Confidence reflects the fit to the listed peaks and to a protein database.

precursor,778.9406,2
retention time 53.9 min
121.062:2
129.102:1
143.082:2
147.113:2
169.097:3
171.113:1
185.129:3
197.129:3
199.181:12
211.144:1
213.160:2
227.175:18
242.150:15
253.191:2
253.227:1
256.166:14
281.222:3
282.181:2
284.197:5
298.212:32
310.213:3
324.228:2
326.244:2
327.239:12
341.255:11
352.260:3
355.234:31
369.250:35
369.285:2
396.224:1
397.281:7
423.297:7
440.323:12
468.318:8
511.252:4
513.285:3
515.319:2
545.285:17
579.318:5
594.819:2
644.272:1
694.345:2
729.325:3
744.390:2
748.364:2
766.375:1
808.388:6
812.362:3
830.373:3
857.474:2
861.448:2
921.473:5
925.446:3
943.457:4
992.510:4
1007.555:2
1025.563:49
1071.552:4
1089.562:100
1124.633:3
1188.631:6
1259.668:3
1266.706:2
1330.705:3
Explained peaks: y1-H2O (129.102); AA internal (143.082); y1 (147.113); PA internal (169.097); AV internal (171.113); LA internal (185.129); VP internal (197.129); a2 (199.181); b2 (227.175); AAV internal (242.150); LAA internal (256.166); PAI internal (282.181); b3 (298.212); a4 (341.255); LAAV internal (355.234); b4 (369.250); PAIN internal (396.224); a5 (440.323); b5 (468.318); PAIND internal (511.252); y10-CH4SO^2 (513.285); y5-CH4SO (515.319); y10^2 (545.285); y5 (579.318); y11^2 (594.819); y6 (694.345); y7-CH4SO (744.390); y7 (808.388); y8-CH4SO (857.474); y8 (921.473); y9 (992.510); y10-CH4SO (1025.563); y10-H2O (1071.552); y10 (1089.562); y11-CH4SO (1124.633); y11 (1188.631); y12 (1259.668); y13-CH4SO (1266.706); y13 (1330.705)
Potential peptides: {"LLAAVPAINDM(+15.99)ATIK": 0.99}
Modified residues: oxidation on M11
Chemical formula: C69H121N17O21S
Monoisotopic mass: 1555.8644 Da
Mass error: +1.5 ppm
Bonds covered: 10 of 14
Residues whose order the peaks leave open: M11-I14

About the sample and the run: The study's record names Sulfurospirillum multivorans and Sulfurospirillum cavolei NBRC 109482. Proteins were cut into peptides with trypsin. Spectra from Orbitrap Fusion, fragmentation method HCD.